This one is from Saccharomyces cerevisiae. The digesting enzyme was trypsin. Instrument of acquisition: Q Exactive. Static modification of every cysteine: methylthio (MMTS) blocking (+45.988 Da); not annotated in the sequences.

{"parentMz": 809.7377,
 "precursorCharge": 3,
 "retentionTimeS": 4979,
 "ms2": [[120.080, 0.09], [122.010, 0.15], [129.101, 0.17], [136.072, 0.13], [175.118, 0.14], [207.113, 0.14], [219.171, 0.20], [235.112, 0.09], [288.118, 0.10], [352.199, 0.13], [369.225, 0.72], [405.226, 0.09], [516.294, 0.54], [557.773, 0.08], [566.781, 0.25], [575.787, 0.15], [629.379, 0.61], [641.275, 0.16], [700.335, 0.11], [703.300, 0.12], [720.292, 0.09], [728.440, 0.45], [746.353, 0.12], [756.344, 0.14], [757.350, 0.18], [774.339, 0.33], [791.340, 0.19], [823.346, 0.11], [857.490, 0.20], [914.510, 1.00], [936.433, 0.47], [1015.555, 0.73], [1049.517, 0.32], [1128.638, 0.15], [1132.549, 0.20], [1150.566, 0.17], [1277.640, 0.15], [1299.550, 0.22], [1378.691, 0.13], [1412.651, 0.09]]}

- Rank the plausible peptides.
    AYTEKDDLITCLTGEVIFPPR (firm, 99%)

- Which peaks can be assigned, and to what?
  y1 175.118
y3 369.225
y4 516.294
y5 629.379
y6 728.440
y7 857.490
y8 914.510
y9 1015.555
y10 1128.638
y11 1277.640
y12 1378.691
b2 235.112
b7 823.346
b8 936.433
b9 1049.517
b10 1150.566
b10^2+ 575.787
b11 1299.550
b12 1412.651
b13^2+ 757.350
y3-17 352.199
b10-18 1132.549
b10-18^2+ 566.781
b11-18^2+ 641.275
a2 207.113
int. TGE 288.118
immonium F 120.080

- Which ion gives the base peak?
  The m/z 914.510 peak is y8, meaning the last 8 residues (GEVIFPPR), charge 1+.

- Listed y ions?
  y1, y3, y4, y5, y6, y7, y8, y9, y10, y11 and y12.

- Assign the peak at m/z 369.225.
  m/z 369.225 corresponds to y3, i.e. the last 3 residues (PPR), charge 1+.